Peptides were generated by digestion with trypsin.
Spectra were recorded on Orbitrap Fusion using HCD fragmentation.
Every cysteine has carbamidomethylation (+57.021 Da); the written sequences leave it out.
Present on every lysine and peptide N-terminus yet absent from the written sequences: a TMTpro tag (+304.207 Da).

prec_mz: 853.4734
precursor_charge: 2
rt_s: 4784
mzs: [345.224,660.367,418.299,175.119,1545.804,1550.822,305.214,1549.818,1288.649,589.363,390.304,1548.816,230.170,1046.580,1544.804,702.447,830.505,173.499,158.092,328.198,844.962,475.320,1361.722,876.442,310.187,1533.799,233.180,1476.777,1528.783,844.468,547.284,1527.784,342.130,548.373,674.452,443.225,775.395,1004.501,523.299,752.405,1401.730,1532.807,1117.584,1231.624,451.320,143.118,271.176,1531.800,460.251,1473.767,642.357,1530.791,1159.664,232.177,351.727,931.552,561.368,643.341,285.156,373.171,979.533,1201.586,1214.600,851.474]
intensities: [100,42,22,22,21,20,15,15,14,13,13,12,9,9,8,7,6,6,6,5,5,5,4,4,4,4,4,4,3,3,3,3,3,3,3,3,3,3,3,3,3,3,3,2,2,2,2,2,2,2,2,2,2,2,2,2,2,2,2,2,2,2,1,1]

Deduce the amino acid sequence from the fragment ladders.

The precursor, m/z 853.4734 with charge state 2+, has neutral mass 1704.932 Da.

We read the y series from the C-terminus, starting from water plus a proton (19.018):
y1 175.119: +156.101 = R
y3 345.224: +170.105 = a gap that fits A + V, or G + L/I (order open)
y4 460.251: +115.027 = D
y5 547.284: +87.033 = S
y6 660.367: +113.083 = L/I
y7 775.395: +115.028 = D
y8 876.442: +101.047 = T
y9 1004.501: +128.059 = Q
y10 1117.584: +113.083 = L/I
y11 1231.624: +114.040 = N
y12 1288.649: +57.025 = G
Beyond the last y ion, up to the whole peptide (MH+): 417.29 = L/I with the terminal +304.21

From a start of one proton (1.007), the b ions read from the N-terminal end:
b1 418.299: +417.292 = L/I with the terminal +304.21
b2 475.320: +57.021 = G
b3 589.363: +114.043 = N
b4 702.447: +113.084 = L/I
b5 830.505: +128.058 = Q
b6 931.552: +101.047 = T
b7 1046.580: +115.028 = D
b8 1159.664: +113.084 = L/I
b10 1361.722: +202.058 = a gap that fits A + M, or D + S (order open)
MH+ less water exceeds the last b ion by 326.21, corresponding to residues left unassigned

The steps fix LGNLQTDLSD[gap 170.105]R, where a mass stands for residues that they leave open. L stands for leucine or isoleucine, which have the same mass.

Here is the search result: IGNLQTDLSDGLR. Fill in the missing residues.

GL accounts for the 170.105 gap (calc. 170.106).
Peptide mass: 1704.933 Da (calculated).

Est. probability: 0.99
Matched peaks: 175.119 -> y1 +R; 345.224 -> y3 +GL; 460.251 -> y4 +D; 547.284 -> y5 +S; 660.367 -> y6 +L; 775.395 -> y7 +D; 876.442 -> y8 +T; 1004.501 -> y9 +Q; 1117.584 -> y10 +L; 1231.624 -> y11 +N; 1288.649 -> y12 +G; 418.299 -> b1 +I; 475.320 -> b2 +G; 589.363 -> b3 +N; 702.447 -> b4 +L; 830.505 -> b5 +Q; 931.552 -> b6 +T; 1046.580 -> b7 +D; 1159.664 -> b8 +L; 1361.722 -> b10 +SD; 158.092 -> y1-NH3; 271.176 -> y2-NH3; 328.198 -> y3-NH3; 443.225 -> y4-NH3; 642.357 -> y6-H2O; 643.341 -> y6-NH3; 1214.600 -> y11-NH3; 1401.730 -> b11-NH3; 390.304 -> a1; 561.368 -> a3; 674.452 -> a4; 844.468 -> prec-H2O++; 844.962 -> prec-NH3++; 285.156 -> internal GNL; 373.171 -> internal LSDG; 305.214 -> whole tag